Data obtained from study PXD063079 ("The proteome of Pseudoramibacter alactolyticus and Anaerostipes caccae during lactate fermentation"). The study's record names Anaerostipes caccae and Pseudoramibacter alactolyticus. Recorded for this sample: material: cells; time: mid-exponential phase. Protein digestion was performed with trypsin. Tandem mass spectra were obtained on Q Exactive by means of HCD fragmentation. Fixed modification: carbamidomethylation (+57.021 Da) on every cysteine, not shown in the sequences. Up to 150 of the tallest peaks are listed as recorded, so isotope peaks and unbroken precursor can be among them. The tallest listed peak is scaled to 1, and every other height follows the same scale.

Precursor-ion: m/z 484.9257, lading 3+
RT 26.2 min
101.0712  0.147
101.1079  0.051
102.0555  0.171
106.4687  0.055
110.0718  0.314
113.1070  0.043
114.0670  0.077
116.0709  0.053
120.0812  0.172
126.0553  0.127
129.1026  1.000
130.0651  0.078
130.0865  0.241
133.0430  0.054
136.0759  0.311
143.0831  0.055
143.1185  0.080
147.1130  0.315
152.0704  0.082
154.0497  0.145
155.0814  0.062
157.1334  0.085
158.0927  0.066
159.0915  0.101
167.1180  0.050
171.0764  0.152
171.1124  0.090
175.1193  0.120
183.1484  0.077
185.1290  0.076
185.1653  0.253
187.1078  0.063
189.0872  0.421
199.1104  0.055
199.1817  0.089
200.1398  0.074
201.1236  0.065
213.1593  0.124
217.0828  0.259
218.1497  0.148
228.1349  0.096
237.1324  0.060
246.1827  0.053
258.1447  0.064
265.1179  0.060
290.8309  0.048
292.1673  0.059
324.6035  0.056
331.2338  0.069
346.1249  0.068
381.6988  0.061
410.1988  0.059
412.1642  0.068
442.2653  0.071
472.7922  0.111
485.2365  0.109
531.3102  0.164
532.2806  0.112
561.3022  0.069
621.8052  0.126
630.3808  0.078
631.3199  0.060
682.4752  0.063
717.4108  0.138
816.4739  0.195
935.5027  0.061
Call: SEEYKVSVAELAK
Probability correct: 0.99
Mods: none; Chemical formula: C64H105N15O23; Explained intensity: 49%; Backbone bonds with an ion: 10 of 12; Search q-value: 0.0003; Source protein: HPr kinase/phosphorylase (hprK, B0MAR1); Protein positions: 2-14; Species: Anaerostipes caccae; Precursor neutral mass: 1451.755 Da; Residues the ladder does not order: S1-E2, A9-E10
Peak annotations: y1-H2O (129.1026), a2 (189.0872), y1 (147.1130), imm. Y (136.0759), b2 (217.0828), y1-NH3 (130.0865), y8 (816.4739), imm. E (102.0555), y5 (531.3102), y2 (218.1497), y7 (717.4108), y9++ (472.7922), y6 (630.3808), y2-H2O (200.1398), y4-H2O (442.2653), y3 (331.2338), b3 (346.1249), y2-NH3 (201.1236), int. SVA (258.1447), imm. K (101.1079)